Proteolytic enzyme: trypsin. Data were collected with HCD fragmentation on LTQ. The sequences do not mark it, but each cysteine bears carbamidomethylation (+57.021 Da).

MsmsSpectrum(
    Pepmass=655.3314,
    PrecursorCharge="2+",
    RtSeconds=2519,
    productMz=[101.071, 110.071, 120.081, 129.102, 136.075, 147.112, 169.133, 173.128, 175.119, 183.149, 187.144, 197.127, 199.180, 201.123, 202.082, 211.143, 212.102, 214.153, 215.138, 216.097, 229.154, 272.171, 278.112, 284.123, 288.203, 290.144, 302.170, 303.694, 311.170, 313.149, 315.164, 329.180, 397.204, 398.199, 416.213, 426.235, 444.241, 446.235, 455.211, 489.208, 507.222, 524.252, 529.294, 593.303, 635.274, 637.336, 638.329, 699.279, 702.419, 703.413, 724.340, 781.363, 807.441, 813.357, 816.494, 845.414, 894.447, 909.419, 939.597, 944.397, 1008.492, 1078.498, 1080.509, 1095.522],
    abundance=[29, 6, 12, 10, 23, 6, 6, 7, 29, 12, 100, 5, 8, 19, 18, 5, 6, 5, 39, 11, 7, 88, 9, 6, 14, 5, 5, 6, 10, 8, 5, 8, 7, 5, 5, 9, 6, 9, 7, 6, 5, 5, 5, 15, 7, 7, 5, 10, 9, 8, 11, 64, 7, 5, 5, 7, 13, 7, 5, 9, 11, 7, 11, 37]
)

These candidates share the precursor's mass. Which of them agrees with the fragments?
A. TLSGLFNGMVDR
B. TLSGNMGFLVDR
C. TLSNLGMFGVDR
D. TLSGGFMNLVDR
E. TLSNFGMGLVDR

Option: C; peptide: TLSNLGMFGVDR. In terms of matched b and y ions, the counts are 6 for A, 6 for B, 13 for C, 8 for D and 8 for E.

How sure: 99%
Fragment ions: 120.081 imm. F; 173.128 internal LS-CO; 175.119 y1; 187.144 a2; 197.127 b2-H2O; 201.123 internal LS; 202.082 internal SN; 215.138 b2; 290.144 y2; 302.170 b3; 315.164 internal LSN; 398.199 b4-H2O; 416.213 b4; 446.235 y4; 529.294 b5; 593.303 y5; 724.340 y6; 781.363 y7; 894.447 y8; 1008.492 y9; 1078.498 y10-NH3; 1095.522 y10